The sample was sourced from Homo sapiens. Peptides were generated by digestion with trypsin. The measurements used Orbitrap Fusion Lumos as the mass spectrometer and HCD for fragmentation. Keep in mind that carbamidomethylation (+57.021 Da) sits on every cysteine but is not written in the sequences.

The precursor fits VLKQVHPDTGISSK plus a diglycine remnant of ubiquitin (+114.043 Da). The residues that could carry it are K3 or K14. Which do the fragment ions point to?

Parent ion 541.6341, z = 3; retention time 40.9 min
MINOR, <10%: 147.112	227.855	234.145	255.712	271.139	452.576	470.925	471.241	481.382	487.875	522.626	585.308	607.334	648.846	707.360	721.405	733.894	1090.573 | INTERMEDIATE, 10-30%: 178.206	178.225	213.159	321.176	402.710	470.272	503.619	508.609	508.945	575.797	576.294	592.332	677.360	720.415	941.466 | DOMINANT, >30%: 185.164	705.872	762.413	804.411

The observation of y8++ at 402.710, y8 at 804.411 and y9 at 941.466 is consistent with K3 and inconsistent with K14. Site assignment: K3 (VLK[+114.0429]QVHPDTGISSK).

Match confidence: 99%
Assignments: {"705.872": "y12++", "185.164": "a2", "804.411": "y8", "762.413": "y13++", "941.466": "y9", "402.710": "y8++", "213.159": "b2", "592.332": "y6", "508.945": "y13+++ 13C", "576.294": "y11-NH3++", "575.797": "y11-H2O++", "470.272": "int K[+114.0429]QV", "321.176": "y3", "508.609": "y13+++", "471.241": "y9++", "607.334": "int K[+114.0429]QVH", "234.145": "y2", "707.360": "y7", "147.112": "y1"}